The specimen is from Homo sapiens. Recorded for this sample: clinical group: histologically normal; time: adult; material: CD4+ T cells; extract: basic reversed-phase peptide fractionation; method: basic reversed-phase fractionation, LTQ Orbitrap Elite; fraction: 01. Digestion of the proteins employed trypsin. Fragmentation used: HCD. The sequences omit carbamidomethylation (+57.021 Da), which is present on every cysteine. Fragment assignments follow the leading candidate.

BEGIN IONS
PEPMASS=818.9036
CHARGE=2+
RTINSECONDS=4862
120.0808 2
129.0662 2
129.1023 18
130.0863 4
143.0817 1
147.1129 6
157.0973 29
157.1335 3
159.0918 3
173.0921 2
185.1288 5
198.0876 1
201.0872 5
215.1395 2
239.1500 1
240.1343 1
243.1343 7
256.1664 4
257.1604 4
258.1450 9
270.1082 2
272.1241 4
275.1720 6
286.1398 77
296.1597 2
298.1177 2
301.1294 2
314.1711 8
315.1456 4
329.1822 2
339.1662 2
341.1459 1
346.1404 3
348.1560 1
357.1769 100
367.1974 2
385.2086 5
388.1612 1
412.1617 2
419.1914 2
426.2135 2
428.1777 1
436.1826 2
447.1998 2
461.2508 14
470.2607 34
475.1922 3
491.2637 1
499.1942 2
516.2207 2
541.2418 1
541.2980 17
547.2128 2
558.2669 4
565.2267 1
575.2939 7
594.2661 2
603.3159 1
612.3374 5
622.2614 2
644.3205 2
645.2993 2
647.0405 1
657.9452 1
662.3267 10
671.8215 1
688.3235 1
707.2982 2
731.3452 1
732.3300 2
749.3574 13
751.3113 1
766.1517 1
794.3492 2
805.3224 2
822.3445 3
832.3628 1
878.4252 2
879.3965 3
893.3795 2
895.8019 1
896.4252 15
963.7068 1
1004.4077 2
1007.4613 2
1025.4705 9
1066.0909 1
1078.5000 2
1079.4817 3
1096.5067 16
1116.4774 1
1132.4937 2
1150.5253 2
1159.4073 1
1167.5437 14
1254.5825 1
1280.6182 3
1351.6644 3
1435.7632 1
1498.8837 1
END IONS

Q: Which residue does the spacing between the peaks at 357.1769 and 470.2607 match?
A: Gap 113.0838: leucine or isoleucine (L/I), residue mass 113.0841.

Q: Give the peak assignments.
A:
  120.0808 imm. F
  129.1023 a1
  130.0863 y1-NH3
  143.0817 internal AA
  147.1129 y1
  157.0973 b1
  157.1335 internal AL-CO
  159.0918 imm. W
  173.0921 internal EA-CO
  185.1288 internal AL
  201.0872 internal EA
  256.1664 internal ALA
  257.1604 y2-H2O
  258.1450 a2
  272.1241 internal AAE
  275.1720 y2
  286.1398 b2
  296.1597 internal EAL-H2O
  301.1294 internal NW
  314.1711 internal EAL
  315.1456 internal WQ
  329.1822 a3
  339.1662 b3-H2O
  348.1560 internal AEF
  357.1769 b3
  385.2086 internal EALA
  388.1612 internal SNW
  419.1914 internal AAEF
  436.1826 internal FSSN
  461.2508 y3
  470.2607 b4
  475.1922 internal SSNW
  516.2207 internal SNWQ
  541.2980 b5
  558.2669 y4-NH3
  575.2939 y4
  612.3374 b6
  644.3205 y5-H2O
  645.2993 y5-NH3
  662.3267 y5
  731.3452 y6-H2O
  732.3300 y6-NH3
  749.3574 y6
  879.3965 y7-NH3
  896.4252 y7
  1007.4613 y8-H2O
  1025.4705 y8
  1078.5000 y9-H2O
  1079.4817 y9-NH3
  1096.5067 y9
  1150.5253 y10-NH3
  1167.5437 y10
  1280.6182 y11
  1351.6644 y12

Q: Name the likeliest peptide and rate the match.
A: [Carbamyl]-LEALAAEFSSNWQK 99%